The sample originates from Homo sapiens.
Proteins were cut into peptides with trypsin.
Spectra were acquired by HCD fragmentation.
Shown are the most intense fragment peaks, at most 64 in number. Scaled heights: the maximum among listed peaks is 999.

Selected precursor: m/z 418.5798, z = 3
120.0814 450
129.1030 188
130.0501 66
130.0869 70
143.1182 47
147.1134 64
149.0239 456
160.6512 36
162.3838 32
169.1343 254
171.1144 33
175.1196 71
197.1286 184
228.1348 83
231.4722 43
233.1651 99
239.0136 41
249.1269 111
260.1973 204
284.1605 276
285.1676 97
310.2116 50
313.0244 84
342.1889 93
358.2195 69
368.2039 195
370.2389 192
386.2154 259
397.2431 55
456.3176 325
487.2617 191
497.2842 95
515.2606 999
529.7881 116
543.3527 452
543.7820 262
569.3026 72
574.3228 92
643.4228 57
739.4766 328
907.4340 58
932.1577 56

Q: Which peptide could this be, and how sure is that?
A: RQTEPVSPVLK - firm

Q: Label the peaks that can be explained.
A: 129.1030 = y1-H2O+; 130.0869 = y1-NH3+; 147.1134 = y1+; 169.1343 = int PV-CO; 197.1286 = int PV; 249.1269 = b4-H2O++; 260.1973 = y2+; 284.1605 = int PVS; 285.1676 = b2+; 310.2116 = int PVL; 358.2195 = a3+; 368.2039 = b3-H2O+; 370.2389 = y7++; 386.2154 = b3+; 397.2431 = int SPVL; 456.3176 = y4+; 487.2617 = a4+; 515.2606 = b4+; 543.3527 = y5+; 739.4766 = y7+